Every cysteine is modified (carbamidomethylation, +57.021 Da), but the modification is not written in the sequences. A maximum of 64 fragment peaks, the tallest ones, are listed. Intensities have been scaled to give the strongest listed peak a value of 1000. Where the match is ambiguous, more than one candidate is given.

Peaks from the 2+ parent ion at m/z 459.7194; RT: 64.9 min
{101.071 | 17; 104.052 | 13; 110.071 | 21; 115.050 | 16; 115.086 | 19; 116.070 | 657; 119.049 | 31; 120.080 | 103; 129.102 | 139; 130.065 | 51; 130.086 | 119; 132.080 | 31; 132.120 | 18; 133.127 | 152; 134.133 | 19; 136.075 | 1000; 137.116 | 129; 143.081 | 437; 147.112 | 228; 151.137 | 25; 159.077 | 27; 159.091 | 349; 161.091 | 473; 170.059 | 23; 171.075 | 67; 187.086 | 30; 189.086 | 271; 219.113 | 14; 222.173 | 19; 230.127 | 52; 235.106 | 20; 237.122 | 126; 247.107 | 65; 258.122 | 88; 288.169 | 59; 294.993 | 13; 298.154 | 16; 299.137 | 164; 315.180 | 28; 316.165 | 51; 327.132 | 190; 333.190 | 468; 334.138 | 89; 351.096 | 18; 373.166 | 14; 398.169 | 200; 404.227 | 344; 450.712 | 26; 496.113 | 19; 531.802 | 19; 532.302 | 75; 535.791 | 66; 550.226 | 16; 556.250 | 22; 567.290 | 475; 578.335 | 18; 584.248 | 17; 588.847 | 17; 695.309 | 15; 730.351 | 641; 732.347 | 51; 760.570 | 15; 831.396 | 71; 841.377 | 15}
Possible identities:
  STYYAWK (0.99)
Elemental formula: C45H59N9O12 | Calculated monoisotopic mass: 917.4283 Da | Precursor mass error: -4.4 ppm | Explained intensity: 69% | Bonds covered: 6 of 6 | Observed mass: 917.424 Da
Identified fragments: [(129.102, "y(1)-H2O"), (130.086, "y(1)-NH3"), (136.075, "imm Y"), (147.112, "y(1)"), (159.091, "imm W"), (161.091, "a(2)"), (171.075, "b(2)-H2O"), (189.086, "b(2)"), (230.127, "internal AW-CO"), (235.106, "internal YA"), (258.122, "internal AW"), (299.137, "internal YY-CO"), (315.180, "y(2)-H2O"), (316.165, "y(2)-NH3"), (327.132, "internal YY"), (333.190, "y(2)"), (334.138, "b(3)-H2O"), (398.169, "internal YYA"), (404.227, "y(3)"), (450.712, "p-H2O 2+"), (567.290, "y(4)"), (584.248, "internal YYAW"), (730.351, "y(5)"), (831.396, "y(6)")]

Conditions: The sample was obtained from Homo sapiens. Conditions of this sample: material: cultured cells; method: SILAC triplex (light, medium, heavy), Q Exactive HCD DDA; mixed cell types: embryonic stem cells, embryonic stem cell-derived MSC, bone marrow-derived MSC; extract: nuclear protein fraction; fraction: 11. Protein cleavage by trypsin. Peptide fragmentation: HCD.